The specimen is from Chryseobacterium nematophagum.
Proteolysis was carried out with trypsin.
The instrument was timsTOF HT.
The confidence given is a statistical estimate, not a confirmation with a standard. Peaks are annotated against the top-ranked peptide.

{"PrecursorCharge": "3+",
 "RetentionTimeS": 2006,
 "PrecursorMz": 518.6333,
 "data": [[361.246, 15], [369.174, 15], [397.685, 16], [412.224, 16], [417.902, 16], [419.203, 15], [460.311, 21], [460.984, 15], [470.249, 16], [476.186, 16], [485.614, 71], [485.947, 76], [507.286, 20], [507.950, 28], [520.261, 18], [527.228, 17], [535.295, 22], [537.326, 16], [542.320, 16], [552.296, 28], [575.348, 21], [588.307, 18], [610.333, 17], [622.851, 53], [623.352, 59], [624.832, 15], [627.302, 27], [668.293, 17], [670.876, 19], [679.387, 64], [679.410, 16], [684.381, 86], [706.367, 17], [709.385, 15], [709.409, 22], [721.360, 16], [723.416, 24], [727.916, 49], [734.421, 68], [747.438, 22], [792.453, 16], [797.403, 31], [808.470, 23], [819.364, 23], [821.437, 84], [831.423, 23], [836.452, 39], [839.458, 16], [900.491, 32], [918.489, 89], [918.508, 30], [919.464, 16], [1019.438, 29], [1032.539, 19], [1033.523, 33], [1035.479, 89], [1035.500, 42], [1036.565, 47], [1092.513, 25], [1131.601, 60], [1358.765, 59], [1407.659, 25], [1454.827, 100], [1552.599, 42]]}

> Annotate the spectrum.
[(1454.827, "y14"), (918.489, "y9"), (684.381, "y7"), (821.437, "y8"), (485.947, "y14^3 13C"), (485.614, "y14^3"), (679.387, "y13^2"), (1131.601, "y11"), (623.352, "y12^2 13C"), (622.851, "y12^2"), (727.916, "y14^2"), (1032.539, "y10"), (670.876, "y13-NH3^2"), (610.333, "y6-NH3")]

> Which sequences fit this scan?
VPLIVNPHGGPQGIR (0.99)